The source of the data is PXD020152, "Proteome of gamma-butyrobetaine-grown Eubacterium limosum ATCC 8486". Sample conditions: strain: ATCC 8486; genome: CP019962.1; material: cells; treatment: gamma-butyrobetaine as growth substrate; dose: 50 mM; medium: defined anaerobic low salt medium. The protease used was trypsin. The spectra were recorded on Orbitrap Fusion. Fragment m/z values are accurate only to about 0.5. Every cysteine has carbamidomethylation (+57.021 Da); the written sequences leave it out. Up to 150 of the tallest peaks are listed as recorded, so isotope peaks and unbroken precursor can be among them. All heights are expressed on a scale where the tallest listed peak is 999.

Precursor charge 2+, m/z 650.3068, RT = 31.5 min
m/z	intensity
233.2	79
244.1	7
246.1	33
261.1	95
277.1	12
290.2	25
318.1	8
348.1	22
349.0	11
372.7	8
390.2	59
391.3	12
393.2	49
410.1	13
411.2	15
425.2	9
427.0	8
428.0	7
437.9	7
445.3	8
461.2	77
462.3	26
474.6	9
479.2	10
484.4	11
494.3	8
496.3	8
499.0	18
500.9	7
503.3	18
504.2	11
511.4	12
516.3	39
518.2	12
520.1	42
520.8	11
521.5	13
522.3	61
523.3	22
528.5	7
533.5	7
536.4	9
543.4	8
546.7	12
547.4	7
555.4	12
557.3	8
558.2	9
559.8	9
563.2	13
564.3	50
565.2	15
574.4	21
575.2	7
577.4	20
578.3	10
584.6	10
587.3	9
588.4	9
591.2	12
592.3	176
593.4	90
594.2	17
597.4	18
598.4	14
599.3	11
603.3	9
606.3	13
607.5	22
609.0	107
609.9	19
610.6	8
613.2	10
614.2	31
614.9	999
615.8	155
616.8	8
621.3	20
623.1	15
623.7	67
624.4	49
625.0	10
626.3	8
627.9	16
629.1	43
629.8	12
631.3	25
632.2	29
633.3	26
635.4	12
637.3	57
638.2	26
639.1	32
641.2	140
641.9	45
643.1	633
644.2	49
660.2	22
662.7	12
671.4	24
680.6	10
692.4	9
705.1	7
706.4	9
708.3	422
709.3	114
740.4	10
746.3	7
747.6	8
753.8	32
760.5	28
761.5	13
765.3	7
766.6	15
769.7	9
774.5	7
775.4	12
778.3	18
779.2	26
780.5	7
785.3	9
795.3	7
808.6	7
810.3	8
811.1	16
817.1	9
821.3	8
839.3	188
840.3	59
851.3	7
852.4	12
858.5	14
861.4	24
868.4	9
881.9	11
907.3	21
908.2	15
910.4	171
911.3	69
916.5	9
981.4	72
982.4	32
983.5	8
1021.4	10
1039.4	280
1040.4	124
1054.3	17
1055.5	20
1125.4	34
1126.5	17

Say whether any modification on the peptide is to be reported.
No, nothing to report.

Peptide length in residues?
Its length is 11 residues.

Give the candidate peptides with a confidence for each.
1. LFEAMGEEFAR (0.99)

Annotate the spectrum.
y2	246.1
y3	393.2
y4	522.3
y6	708.3
y7	839.3
y8	910.4
y9	1039.4
b2	261.1
b3	390.2
b4	461.2
b5	592.3
b8	907.3
b10	1125.4
b6-H2O	631.3
a2	233.2
a5	564.3
a6	621.3
parent-H2O 2+	641.2
b3 13C	391.3
b4 13C	462.3
y4 13C	523.3
b5 13C	593.4
y6 13C	709.3
y7 13C	840.3
b8 13C	908.2
y8 13C	911.3
y9 13C	1040.4
b10 13C	1126.5

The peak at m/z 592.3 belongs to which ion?
m/z 592.3, ion b5, the first 5 residues (LFEAM), charge 1+.